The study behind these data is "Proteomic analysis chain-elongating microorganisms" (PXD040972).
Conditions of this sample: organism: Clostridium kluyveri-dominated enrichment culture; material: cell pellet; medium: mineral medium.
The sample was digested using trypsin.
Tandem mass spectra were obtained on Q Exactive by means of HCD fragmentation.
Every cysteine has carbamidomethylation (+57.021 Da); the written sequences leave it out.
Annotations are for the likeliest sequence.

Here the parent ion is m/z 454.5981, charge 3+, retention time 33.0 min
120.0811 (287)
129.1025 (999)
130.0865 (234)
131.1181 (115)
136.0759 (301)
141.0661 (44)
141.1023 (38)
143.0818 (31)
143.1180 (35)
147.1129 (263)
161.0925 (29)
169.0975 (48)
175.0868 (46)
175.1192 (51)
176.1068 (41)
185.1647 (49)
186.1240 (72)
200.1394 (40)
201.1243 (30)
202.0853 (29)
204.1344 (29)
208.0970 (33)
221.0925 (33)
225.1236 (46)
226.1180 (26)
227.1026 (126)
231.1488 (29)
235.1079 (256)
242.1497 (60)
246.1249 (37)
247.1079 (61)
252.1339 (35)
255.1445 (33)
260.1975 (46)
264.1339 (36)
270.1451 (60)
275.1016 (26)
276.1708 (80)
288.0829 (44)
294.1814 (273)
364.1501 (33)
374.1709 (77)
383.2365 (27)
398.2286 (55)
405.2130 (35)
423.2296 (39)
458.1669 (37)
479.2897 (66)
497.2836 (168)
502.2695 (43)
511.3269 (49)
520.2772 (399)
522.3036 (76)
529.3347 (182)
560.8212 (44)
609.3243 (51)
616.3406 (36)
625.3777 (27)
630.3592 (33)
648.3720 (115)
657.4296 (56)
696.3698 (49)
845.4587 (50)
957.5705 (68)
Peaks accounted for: 129.10 = y1-H2O, 130.09 = y1-NH3, 136.08 = imm. Y, 147.11 = y1, 225.12 = b2-NH3, 242.15 = b2, 252.13 = int PAT-H2O, 260.20 = y2, 270.15 = int PAT, 405.21 = b3, 479.29 = y10 2+, 511.33 = y5-H2O, 529.33 = y5, 560.82 = y11 2+, 616.34 = y12-NH3 2+, 657.43 = y6, 957.57 = y10
Putative peptide: IQYGGSVKPATIK (confident)
Calculated mass: 1360.7715 Da; Intensity explained: 43%; Neutral mass: 1360.772 Da; Stretches of unproven order: I1-Q2, G4-V7, P9-T11